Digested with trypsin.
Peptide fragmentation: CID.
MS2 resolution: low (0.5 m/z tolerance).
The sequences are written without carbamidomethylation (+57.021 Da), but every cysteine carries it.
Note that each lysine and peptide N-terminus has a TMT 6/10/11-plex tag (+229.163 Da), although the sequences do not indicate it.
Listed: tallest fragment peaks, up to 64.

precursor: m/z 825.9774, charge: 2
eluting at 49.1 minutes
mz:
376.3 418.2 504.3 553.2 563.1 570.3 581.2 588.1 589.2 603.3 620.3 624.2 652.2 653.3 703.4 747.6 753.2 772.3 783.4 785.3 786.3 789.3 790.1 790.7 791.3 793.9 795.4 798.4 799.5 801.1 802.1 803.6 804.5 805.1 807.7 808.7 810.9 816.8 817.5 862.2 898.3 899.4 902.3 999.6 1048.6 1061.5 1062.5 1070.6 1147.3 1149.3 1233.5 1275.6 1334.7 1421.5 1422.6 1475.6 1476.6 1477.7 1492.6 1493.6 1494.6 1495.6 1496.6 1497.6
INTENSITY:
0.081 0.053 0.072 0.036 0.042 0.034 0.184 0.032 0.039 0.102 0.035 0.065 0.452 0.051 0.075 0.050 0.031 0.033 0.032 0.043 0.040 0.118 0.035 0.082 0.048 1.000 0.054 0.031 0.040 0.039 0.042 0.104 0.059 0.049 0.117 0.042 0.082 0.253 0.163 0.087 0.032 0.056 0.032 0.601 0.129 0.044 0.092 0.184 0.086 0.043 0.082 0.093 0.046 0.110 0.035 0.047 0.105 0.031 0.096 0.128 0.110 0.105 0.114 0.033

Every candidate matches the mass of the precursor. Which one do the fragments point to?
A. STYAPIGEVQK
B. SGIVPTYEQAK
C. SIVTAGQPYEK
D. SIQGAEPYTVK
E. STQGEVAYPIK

Select A (STYAPIGEVQK). Counting the matched b and y ions gives 16 for A, 3 for B, 3 for C, 3 for D and 9 for E.

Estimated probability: 0.99
Annotation:
376.3	y1
418.2	b2
504.3	y2
553.2	a3
563.1	b3-H2O
581.2	b3
603.3	y3
624.2	a4
652.2	b4
653.3	b4 M+1
772.3	y5-NH3
789.3	y5
816.8	precursor-H2O++
862.2	b6
999.6	y7
1048.6	b8
1070.6	y8
1147.3	b9
1233.5	y9
1275.6	b10
1334.7	y10